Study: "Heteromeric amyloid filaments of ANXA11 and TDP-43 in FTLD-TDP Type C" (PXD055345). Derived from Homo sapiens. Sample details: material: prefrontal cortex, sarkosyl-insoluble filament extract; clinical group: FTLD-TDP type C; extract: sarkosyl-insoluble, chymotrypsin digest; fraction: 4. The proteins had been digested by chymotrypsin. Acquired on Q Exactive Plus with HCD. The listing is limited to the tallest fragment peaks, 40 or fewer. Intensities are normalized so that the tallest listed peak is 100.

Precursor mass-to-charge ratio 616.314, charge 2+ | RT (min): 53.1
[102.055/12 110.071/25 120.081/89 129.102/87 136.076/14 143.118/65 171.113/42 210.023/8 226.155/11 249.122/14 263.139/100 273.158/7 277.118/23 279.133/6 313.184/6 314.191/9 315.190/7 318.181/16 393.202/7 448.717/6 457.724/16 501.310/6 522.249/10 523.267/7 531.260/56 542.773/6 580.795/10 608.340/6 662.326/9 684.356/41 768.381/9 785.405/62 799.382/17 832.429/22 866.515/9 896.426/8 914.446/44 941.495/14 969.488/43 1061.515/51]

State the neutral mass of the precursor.
It is 1230.613 Da, since (m/z − 1.00728) × 2 gives that value.

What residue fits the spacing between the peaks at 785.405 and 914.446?
Gap: 129.041 | Match: glutamate (E) | Residue mass: 129.043

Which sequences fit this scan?
AVFETGARHPF
How sure: 0.99

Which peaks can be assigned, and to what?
{"imm(E)": 102.055, "imm(H)": 110.071, "imm(F)": 120.081, "a2": 143.118, "b2": 171.113, "internal FE-28": 249.122, "y2": 263.139, "internal FE": 277.118, "b3": 318.181, "y7^2+": 393.202, "y8-18^2+": 448.717, "y8^2+": 457.724, "y9^2+": 531.260, "y10^2+": 580.795, "y6": 684.356, "y7-17": 768.381, "y7": 785.405, "b8": 832.429, "y8": 914.446, "a9": 941.495, "b9": 969.488, "y9": 1061.515}